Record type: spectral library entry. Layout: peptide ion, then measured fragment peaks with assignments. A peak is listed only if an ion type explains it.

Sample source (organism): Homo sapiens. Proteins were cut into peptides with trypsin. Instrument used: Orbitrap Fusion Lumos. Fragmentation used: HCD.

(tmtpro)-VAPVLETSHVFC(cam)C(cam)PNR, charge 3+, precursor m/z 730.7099
- 110.071:37 [immonium H]
- 404.283:22 [b1]
- 475.320:55 [b2]
- 545.239:16 [y8²⁺]
- 671.441:83 [b4]
- 706.275:21 [y5]
- 784.526:28 [b5]
- 853.344:100 [y6]
- 858.402:14 [y14²⁺]
- 913.568:15 [b6]
- 952.412:71 [y7]
- 1083.636:14 [b8-H2O]
- 1089.471:38 [y8]
- 1101.647:20 [b8]
- 1176.503:26 [y9]
- 1277.552:25 [y10]
- 1406.595:16 [y11]
Confidence in the match: 0.99

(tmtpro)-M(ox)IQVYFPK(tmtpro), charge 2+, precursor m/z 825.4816
- 305.214:12 [intact tag]
- 451.320:19 [y1]
- 452.250:17 [b1]
- 501.336:9 [b2-CH4SO]
- 548.373:100 [y2]
- 565.334:9 [b2]
- 629.395:23 [b3-CH4SO]
- 693.393:17 [b3]
- 695.441:28 [y3]
- 728.463:24 [b4-CH4SO]
- 792.462:18 [b4]
- 793.484:97 [parent-CH4SO²⁺]
- 858.505:27 [y4]
- 891.526:27 [b5-CH4SO]
- 955.525:18 [b5]
- 957.573:10 [y5]
- 1038.595:34 [b6-CH4SO]
- 1074.598:6 [a6]
- 1085.632:6 [y6]
- 1102.593:17 [b6]
- 1198.717:5 [y7]
Confidence in the match: 0.99